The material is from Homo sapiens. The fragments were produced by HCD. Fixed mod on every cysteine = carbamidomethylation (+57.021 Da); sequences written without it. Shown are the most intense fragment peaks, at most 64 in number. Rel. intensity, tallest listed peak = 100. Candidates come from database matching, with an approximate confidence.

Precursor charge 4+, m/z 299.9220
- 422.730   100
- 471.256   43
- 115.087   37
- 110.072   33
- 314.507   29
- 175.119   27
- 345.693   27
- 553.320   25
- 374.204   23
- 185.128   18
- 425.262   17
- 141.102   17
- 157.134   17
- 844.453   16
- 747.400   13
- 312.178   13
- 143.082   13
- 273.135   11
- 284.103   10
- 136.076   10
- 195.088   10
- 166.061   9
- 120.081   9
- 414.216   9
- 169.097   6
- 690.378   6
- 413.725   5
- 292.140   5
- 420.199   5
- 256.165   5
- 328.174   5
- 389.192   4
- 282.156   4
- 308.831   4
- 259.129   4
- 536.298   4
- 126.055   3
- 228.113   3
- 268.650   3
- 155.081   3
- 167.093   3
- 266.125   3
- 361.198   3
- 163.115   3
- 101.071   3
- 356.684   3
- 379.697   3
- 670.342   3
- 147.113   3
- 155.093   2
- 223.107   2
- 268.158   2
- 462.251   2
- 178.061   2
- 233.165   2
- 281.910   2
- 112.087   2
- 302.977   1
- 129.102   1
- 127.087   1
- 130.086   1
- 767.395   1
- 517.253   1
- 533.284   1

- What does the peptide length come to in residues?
  11 residues.

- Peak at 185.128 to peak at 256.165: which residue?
  The distance between the peaks is 71.037, which fits the residue mass of alanine (A), 71.037.

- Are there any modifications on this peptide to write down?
  No modification to report.

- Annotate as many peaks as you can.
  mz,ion
175.12,y1 +R
312.18,y2 +H
425.26,y3 +L
553.32,y4 +Q
690.38,y5 +H
345.69,y5^2
747.40,y6 +G
374.20,y6^2
844.45,y7 +P
422.73,y7^2
282.16,y7^3
471.26,y8^2 +P
314.51,y8^3
185.13,b2 +LA
256.17,b3 +A
536.30,y4-NH3
268.65,y4-NH3^2
414.22,y7-NH3^2
157.13,a2
115.09,int. AA-CO
127.09,int. PG-CO
141.10,int. AP-CO
143.08,int. AA
155.08,int. PG
167.09,int. GH-CO
169.10,int. AP
195.09,int. GH
266.13,int. HQ
292.14,int. PGH
389.19,int. PPGH
420.20,int. PGHQ
517.25,int. PPGHQ
533.28,int. PGHQL
670.34,int. PGHQLH
101.07,immonium Q
110.07,immonium H
112.09,immonium R-NH3

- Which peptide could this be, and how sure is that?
  LAAPPGHQLHR (confidence 0.99)

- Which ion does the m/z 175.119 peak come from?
  m/z 175.119, ion y1, the last residue (R), charge 1+.

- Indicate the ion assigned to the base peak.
  The peak at m/z 422.730 is assigned to y7^2, which represents the last 7 residues (PGHQLHR), charge 2+.

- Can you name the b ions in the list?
  b2 and b3.

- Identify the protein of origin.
  Alpha-2-HS-glycoprotein (AHSG, P02765), residues 301 to 311.